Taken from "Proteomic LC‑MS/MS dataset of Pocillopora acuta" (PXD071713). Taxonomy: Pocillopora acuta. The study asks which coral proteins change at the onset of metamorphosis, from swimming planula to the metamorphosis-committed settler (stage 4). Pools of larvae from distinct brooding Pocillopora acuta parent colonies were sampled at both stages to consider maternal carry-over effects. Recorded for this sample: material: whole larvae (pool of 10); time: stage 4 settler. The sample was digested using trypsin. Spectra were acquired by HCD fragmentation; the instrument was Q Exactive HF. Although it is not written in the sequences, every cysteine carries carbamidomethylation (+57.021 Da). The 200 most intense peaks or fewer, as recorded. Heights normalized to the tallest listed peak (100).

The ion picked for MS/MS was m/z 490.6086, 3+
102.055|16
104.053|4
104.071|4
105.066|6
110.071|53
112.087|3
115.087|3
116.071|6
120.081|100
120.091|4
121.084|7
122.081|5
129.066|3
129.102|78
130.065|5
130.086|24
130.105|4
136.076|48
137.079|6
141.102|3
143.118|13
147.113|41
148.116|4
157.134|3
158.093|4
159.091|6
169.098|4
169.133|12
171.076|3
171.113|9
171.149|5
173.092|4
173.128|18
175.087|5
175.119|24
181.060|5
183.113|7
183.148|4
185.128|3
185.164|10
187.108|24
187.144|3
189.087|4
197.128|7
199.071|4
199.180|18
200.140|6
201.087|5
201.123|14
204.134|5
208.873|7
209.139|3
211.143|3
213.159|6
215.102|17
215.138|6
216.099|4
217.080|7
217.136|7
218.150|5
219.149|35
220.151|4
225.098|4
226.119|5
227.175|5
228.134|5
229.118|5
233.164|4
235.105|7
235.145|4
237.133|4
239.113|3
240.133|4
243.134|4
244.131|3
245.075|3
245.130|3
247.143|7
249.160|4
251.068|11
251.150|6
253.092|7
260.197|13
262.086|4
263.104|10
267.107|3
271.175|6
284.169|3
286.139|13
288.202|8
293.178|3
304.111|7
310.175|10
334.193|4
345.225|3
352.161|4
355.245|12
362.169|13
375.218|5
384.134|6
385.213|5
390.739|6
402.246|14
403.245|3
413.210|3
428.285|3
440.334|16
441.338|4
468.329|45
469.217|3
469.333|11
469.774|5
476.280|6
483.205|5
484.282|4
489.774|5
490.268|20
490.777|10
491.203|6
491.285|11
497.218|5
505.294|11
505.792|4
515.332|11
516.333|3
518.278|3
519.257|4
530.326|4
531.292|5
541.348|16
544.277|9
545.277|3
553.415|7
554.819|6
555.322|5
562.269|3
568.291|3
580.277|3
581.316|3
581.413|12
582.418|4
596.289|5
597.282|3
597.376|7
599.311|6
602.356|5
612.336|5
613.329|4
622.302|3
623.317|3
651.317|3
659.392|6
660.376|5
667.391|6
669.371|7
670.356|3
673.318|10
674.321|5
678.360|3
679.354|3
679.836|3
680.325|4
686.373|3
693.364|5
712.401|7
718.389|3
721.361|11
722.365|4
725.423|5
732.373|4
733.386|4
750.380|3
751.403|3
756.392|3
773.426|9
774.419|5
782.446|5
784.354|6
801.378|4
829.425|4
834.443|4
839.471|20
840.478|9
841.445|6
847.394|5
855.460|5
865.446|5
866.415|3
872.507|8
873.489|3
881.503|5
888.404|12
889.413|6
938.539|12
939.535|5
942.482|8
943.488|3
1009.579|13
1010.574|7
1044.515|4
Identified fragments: y1+ at 147.11; y2+ at 260.20; y5+ at 597.38; y6+ at 725.42; y7+ at 839.47; y8+ at 938.54; y8++ at 469.77; y9+ at 1009.58; y9++ at 505.29; y10++ at 554.82; y11++ at 612.34; b2+ at 247.14; b3+ at 362.17; y1-H2O+ at 129.10; y1-NH3+ at 130.09; b6-H2O+ at 613.33; a2+ at 219.15; internal-DVA at 286.14; imm. H at 110.07; imm. F at 120.08; imm. F isotope at 121.08; y1-H2O+ isotope at 130.11; y1+ isotope at 148.12; a2+ isotope at 220.15; y9++ isotope at 505.79; y10++ isotope at 555.32; y7+ isotope at 840.48; y8+ isotope at 939.54; y9+ isotope at 1010.57
Candidate peptides: {"VFDVAVNQHTVLK": "99%"}
Mods: none
Monoisotopic mass: 1468.8038 Da
Share of listed intensity explained: 31%
Bonds covered: 9 of 12
Precursor neutral mass: 1468.804 Da
Stretches of unproven order: V1-F2, H9-V11